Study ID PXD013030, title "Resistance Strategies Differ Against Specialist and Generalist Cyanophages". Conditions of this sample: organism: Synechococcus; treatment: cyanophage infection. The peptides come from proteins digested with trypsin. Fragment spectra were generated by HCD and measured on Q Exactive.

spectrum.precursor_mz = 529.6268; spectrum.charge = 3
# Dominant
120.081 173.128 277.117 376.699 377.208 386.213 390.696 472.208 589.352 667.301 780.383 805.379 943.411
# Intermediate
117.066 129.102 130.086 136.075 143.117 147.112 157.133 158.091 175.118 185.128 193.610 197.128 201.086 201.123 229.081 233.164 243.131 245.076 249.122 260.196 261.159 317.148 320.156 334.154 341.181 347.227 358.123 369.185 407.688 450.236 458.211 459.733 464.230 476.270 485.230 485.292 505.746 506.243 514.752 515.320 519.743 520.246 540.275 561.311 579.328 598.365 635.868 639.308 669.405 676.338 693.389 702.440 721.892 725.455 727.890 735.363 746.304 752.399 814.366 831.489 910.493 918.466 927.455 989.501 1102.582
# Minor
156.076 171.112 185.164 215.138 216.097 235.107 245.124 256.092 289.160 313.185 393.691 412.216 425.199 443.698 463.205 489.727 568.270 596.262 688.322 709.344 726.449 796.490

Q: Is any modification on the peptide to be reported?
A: Modifications to report: none.

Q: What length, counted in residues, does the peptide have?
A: The peptide is 15 residues long.

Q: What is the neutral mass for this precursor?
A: The expression (m/z − 1.00728) × 3 evaluates to 1585.859 Da.

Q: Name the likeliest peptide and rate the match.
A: RAYGIDEIALVPGGR [very high]

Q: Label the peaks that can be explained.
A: 136.075 is imm(Y), 158.091 is y1-NH3, 175.118 is y1, 193.610 is y4 2+, 289.160 is y3, 369.185 is y4-NH3, 386.213 is y4, 459.733 is b8 2+, 561.311 is b5, 598.365 is y6, 669.405 is y7, 676.338 is b6, 805.379 is b7, 918.466 is b8, 989.501 is b9, 1102.582 is b10